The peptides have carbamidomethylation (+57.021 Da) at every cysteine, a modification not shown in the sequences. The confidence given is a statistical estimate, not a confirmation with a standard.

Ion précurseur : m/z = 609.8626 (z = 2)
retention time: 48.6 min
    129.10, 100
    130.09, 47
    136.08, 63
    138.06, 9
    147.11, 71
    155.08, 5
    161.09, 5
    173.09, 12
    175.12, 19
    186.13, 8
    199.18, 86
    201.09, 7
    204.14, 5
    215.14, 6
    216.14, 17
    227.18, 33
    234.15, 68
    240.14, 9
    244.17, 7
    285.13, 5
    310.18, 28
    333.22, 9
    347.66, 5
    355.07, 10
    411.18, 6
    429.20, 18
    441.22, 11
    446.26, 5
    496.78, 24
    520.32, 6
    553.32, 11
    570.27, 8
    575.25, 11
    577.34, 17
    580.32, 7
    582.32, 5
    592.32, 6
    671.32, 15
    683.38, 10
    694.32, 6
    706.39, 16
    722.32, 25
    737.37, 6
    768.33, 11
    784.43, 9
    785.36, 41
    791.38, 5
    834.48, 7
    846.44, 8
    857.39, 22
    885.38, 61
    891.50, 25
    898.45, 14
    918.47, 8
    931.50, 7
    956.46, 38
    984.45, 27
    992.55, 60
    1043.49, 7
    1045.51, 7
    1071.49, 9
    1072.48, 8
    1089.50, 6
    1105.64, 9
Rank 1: ILTGKEGPIYK [very strong]
Mass error: +7.1 ppm | Bonds covered: 9 of 10 | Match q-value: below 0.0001 | Stretches of unproven order: P8-I9
Labelled peaks: 129.10 (y1-H2O), 130.09 (y1-NH3), 136.08 (Imm-Y), 147.11 (y1), 155.08 (internal GP), 186.13 (internal GK), 199.18 (a2), 215.14 (internal LT), 227.18 (b2), 310.18 (y2), 446.26 (y8^2+), 496.78 (y9^2+), 520.32 (y4), 553.32 (y10^2+), 577.34 (y5), 706.39 (y6), 834.48 (y7), 891.50 (y8), 992.55 (y9), 1105.64 (y10)
Probable co-eluting peptide: IIEKGDQFINTEHER (3+, m/z 610.31): 175.12 (y1), 441.22 (y3), 570.27 (y4), 671.32 (y5), 785.36 (y6), 898.45 (y7), 931.50 (b8), 1045.51 (y8)

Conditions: The sample was prepared from Bombyx mori. Sample details: material: whole animal; time: egg, freshly laid (white); stage: egg. Proteolytic enzyme: trypsin. The measurements used Orbitrap Exploris 480 as the mass spectrometer and HCD for fragmentation.